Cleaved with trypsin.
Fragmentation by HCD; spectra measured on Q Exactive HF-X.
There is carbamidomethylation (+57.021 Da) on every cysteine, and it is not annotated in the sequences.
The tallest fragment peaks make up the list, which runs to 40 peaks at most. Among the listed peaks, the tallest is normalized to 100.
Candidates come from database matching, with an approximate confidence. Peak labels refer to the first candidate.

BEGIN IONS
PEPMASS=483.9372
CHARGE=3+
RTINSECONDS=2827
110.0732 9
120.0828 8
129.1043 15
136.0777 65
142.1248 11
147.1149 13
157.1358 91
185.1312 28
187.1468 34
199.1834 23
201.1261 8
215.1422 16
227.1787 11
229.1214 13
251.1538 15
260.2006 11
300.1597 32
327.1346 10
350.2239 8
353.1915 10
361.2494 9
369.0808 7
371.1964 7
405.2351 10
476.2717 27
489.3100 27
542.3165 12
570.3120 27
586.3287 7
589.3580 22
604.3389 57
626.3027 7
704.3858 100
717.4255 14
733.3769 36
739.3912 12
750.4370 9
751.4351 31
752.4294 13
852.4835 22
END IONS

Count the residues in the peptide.
13 residues.

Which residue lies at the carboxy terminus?
K = lysine.

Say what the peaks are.
136.0777 [imm. Y]; 604.3389 [y6]; 733.3769 [b6]; 570.3120 [b5]; 489.3100 [y5]; 251.1538 [b2]; 129.1043 [y1-H2O]; 717.4255 [y7]; 147.1149 [y1]; 542.3165 [a5]; 260.2006 [y2]; 361.2494 [y3]; 110.0732 [imm. H]; 350.2239 [b3]; 586.3287 [y6-H2O]

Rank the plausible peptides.
  LHVGYYLDGATLK [secure]

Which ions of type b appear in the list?
b2, b3, b5 and b6.